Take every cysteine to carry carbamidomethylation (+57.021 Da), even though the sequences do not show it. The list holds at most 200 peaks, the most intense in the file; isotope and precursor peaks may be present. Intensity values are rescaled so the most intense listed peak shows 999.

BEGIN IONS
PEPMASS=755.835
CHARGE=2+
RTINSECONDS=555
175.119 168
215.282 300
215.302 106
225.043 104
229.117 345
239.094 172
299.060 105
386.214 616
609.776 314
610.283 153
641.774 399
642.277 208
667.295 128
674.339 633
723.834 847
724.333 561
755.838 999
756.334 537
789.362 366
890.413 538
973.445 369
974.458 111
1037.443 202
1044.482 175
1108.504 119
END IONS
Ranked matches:
* LDSSAM[+15.9949]TDCKPNR | 99%
Molecular formula: C58H99N19O24S2
Monoisotopic mass: 1509.6552 Da
Explained intensity: 87%
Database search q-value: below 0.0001
Protein: Uncharacterized protein (FRAAL1218, Q0RRE0)
Organism: Frankia alni
Measured neutral mass: 1509.655 Da
Peaks accounted for: 175.119 -> y1 | 229.117 -> b2 | 386.214 -> y3 | 609.776 -> y11-CH4SO 2+ | 610.283 -> y11-CH4SO 2+ 13C | 641.774 -> y11 2+ | 642.277 -> y11 2+ 13C | 674.339 -> y5 | 723.834 -> precursor-CH4SO 2+ | 724.333 -> precursor-CH4SO 2+ 13C | 755.838 -> precursor 2+ | 756.334 -> precursor 2+ 13C | 789.362 -> y6 | 890.413 -> y7 | 973.445 -> y8-CH4SO | 1037.443 -> y8 | 1044.482 -> y9-CH4SO

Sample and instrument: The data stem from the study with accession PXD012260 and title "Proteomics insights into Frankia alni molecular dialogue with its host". Material from Frankia alni ACN14a was analysed. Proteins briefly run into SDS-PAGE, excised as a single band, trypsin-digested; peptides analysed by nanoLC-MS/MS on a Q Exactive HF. Recorded for this sample: strain: ACN14a. The digestion used trypsin.